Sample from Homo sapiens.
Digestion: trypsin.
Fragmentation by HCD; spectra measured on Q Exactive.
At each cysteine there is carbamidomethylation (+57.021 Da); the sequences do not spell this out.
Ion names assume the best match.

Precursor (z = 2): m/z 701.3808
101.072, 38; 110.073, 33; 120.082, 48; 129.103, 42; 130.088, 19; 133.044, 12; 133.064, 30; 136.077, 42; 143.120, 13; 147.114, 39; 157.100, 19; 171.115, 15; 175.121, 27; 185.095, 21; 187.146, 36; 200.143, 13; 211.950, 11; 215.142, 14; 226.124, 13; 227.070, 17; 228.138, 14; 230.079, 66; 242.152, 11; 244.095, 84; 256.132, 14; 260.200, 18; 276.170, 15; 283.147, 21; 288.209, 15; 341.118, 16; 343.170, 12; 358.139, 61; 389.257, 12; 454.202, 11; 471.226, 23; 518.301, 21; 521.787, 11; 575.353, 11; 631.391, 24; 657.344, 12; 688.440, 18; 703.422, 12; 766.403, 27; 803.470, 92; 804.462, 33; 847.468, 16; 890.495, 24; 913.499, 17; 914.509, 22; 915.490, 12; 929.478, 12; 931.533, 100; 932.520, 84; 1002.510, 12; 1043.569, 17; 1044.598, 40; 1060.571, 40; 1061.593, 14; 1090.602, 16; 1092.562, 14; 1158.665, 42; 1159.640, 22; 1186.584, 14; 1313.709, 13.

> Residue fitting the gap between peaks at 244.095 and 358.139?
The gap equals 114.044 and corresponds to asparagine (N), which has a residue mass of 114.043.

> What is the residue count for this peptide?
It contains 12 residues.

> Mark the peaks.
175.12 y1 +R; 276.17 y2 +T; 389.26 y3 +L; 518.30 y4 +E; 631.39 y5 +L; 803.47 y7 +TA; 931.53 y8 +Q; 1158.67 y10 +NL; 244.10 b2 +DQ; 358.14 b3 +N; 471.23 b4 +L; 914.51 y8-NH3; 227.07 b2-NH3; 341.12 b3-NH3; 454.20 b4-NH3; 101.07 Q immonium

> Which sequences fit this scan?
{"DQNLQTALELTR": 0.99}

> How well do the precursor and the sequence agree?
That is an error of +15.0 ppm, since the calculated m/z is 701.3703.

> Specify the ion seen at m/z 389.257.
Peak m/z 389.257 -> y3: the last 3 residues (LTR), charge 1+.

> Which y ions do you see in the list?
y1, y2, y3, y4, y5, y7, y8 and y10.

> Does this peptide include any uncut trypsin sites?
Missed sites: 0.